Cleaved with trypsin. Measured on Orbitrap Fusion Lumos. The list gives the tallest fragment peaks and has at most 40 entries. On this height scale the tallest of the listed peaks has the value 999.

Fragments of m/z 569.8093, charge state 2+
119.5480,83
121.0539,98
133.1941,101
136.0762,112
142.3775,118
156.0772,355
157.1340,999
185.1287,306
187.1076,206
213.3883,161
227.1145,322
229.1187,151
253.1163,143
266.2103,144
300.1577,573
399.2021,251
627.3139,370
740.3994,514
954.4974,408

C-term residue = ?
Histidine, H.

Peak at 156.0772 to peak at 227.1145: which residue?
The distance between the peaks is 71.0373, which fits the residue mass of alanine (A), 71.0371.

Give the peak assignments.
156.08 (y1+); 227.11 (y2+); 399.20 (y4+); 627.31 (y6+); 740.40 (y7+); 954.50 (y9+); 185.13 (b2+); 300.16 (b3+); 157.13 (a2+); 229.12 (int ID)

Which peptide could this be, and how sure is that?
1. AIDVLDITAAH	0.99

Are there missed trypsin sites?
Count: 0.

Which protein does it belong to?
ATP-dependent Clp protease ATP-binding subunit ClpL (clpL, Q99R88), residues 312 to 322.